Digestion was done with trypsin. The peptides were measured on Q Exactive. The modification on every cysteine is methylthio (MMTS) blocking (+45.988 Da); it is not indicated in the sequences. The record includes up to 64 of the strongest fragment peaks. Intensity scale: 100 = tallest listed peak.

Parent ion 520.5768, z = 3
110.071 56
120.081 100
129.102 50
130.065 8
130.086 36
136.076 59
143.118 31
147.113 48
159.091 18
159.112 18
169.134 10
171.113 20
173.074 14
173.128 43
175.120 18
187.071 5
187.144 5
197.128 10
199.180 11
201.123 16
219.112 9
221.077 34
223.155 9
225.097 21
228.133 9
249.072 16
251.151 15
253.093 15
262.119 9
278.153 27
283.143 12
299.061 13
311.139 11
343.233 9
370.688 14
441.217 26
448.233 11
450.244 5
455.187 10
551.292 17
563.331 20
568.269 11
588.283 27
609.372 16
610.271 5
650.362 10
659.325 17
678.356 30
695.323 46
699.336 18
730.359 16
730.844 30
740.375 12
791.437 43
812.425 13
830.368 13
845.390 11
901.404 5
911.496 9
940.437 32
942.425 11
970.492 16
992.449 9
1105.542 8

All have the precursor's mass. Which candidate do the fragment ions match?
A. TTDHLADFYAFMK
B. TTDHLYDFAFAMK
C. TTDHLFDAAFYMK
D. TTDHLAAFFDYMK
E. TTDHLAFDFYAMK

Option C.

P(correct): 99%
Marked peaks: y1 (147.113), y2 (278.153), y3 (441.217), y4 (588.283), y5 (659.325), y6 (730.359), y7 (845.390), y8 (992.449), y9 (1105.542), b4 (455.187), b5 (568.269), b7 (830.368), b8 (901.404), y1-H2O (129.102), y1-NH3 (130.086), Imm-H (110.071), Imm-F (120.081), Imm-Y (136.076)